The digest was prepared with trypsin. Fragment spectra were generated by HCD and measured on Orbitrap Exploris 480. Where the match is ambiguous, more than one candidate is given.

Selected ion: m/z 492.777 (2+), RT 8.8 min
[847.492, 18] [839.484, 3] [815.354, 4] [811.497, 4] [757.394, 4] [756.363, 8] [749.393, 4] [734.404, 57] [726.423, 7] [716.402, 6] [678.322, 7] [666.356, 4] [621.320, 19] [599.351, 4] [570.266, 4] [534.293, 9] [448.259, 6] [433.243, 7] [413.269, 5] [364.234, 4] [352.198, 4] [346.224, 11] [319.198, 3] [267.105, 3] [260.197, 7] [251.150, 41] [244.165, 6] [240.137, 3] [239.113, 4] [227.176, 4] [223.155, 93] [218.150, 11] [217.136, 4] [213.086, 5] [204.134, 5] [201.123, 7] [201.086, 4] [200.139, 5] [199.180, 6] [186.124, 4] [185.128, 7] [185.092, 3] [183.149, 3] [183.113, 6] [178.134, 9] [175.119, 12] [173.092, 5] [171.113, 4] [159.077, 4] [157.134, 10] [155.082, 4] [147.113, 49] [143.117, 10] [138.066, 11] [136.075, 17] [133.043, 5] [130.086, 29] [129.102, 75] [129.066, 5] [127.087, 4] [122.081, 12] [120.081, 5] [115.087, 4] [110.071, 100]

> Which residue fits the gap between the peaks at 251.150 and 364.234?
The gap equals 113.084 and corresponds to leucine or isoleucine (L/I), which has a residue mass of 113.084.

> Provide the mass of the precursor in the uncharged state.
Take the m/z, subtract 1.00728, multiply what remains by 2, and you get 983.539 Da.

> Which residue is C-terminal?
Lysine (K)

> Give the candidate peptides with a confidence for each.
HILSTGGTAK
Estimated probability: 0.99
Other possibilities: none in contention

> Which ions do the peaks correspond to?
immonium H (110.07), y(1)-H2O (129.10), y(1)-NH3 (130.09), y(1) (147.11), TA-H2O internal (155.08), TG internal (159.08), TA internal (173.09), IL-CO internal (199.18), y(2)-H2O (200.14), y(2)-NH3 (201.12), y(2) (218.15), a(2) (223.16), IL internal (227.18), b(2) (251.15), y(3) (319.20), b(3)-H2O (346.22), b(3) (364.23), y(5) (433.24), y(6) (534.29), y(7) (621.32), b(7) (666.36), y(8)-H2O (716.40), y(8) (734.40), b(8)-H2O (749.39), y(9) (847.49)

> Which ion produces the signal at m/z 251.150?
Ion: b(2). m/z: 251.150. Corresponds to the first 2 residues (HI), charge 1+.

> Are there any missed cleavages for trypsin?
None present.

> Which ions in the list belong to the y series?
y1, y2, y3, y5, y6, y7, y8 and y9.

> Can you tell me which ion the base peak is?
Peak at m/z 110.071, assigned immonium H: the immonium ion of histidine.